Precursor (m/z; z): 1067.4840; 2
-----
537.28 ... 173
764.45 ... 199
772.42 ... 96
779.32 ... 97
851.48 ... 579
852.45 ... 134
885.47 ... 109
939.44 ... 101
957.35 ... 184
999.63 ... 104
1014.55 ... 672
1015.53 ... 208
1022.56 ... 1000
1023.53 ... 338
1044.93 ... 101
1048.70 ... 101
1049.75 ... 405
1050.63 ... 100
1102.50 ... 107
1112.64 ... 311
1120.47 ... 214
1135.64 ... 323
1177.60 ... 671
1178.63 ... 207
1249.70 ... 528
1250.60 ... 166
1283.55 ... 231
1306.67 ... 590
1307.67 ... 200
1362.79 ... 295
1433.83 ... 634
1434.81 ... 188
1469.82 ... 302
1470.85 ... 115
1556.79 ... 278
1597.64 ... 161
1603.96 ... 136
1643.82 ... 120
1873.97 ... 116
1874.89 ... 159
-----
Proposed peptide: IFDDSSYEYYSNLNYLK
Match confidence: almost certain, 99%
Formula: C99H136N20O33 | Calculated monoisotopic mass: 2132.9579 Da | Backbone bonds with an ion: 11 of 16 | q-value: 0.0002
Ions assigned: y4 at 537.28, y6 at 764.45, y7 at 851.48, y7 13C at 852.45, b8-H2O at 939.44, b8 at 957.35, y8 at 1014.55, y8 13C at 1015.53, b9-H2O at 1102.50, b9 at 1120.47, y9 at 1177.60, y9 13C at 1178.63, b10 at 1283.55, y10 at 1306.67, y10 13C at 1307.67, y11 at 1469.82, y11 13C at 1470.85, y12 at 1556.79, b13 at 1597.64, y13 at 1643.82, y15 at 1873.97, b15 at 1874.89

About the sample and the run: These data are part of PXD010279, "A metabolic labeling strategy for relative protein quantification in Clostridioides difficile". Source species: Clostridioides difficile 630. Recorded for this sample: strain: 630Δerm; material: cells; extract: cytosolic protein fraction; medium: brain heart infusion (BHI) complex medium; time: late exponential phase; internal standard: 15N-labelled cells grown on 15N-CDCM. The sample was digested using trypsin. Tandem mass spectra were obtained on LTQ Orbitrap Velos by means of CID fragmentation. Low-resolution MS/MS; allow 0.5 m/z on fragment masses.